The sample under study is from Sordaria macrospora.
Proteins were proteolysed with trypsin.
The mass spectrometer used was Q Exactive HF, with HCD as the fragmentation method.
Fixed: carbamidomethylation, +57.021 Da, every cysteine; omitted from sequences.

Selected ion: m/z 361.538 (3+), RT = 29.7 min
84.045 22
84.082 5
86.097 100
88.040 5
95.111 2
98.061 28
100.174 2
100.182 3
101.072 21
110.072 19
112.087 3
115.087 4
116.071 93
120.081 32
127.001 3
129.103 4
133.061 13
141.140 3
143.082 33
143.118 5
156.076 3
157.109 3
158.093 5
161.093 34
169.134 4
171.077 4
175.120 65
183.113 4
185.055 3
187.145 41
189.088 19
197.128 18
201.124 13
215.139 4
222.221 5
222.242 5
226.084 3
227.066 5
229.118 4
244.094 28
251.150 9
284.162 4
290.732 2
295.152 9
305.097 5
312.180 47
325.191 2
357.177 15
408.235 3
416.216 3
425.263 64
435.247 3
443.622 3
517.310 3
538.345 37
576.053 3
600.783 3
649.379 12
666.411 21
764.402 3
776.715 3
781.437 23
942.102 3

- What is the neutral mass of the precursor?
  It comes to 1081.592 Da, via (m/z − 1.00728) × 3.

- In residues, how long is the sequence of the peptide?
  9 residues in total.

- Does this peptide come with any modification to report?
  No reportable modification.

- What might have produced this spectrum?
  STLDQILHR
Reliability: very high, 99%
Other possibilities: none in contention

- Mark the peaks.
  84.045 imm Q-NH3
86.097 imm L/I
88.040 imm D
101.072 imm Q
110.072 imm H
112.087 imm R-NH3
157.109 y1-H2O
158.093 y1-NH3
161.093 a2
171.077 b2-H2O
175.120 y1
187.145 int TL-CO
189.088 b2
197.128 int TL-H2O
201.124 int LD-CO
215.139 int TL
229.118 int LD
244.094 int DQ
251.150 int LH
284.162 b3-H2O
295.152 y2-NH3
312.180 y2
325.191 y5-NH3 2+
357.177 int LDQ
408.235 y3-NH3
425.263 y3
538.345 y4
649.379 y5-NH3
666.411 y5
764.402 y6-NH3
781.437 y6

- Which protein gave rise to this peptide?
  Beta-lactamase-related domain-containing protein (SMACR_05655, A0A8S8ZLG5), residues 5 to 13.

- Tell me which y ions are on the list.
  y1, y2, y3, y4, y5 and y6.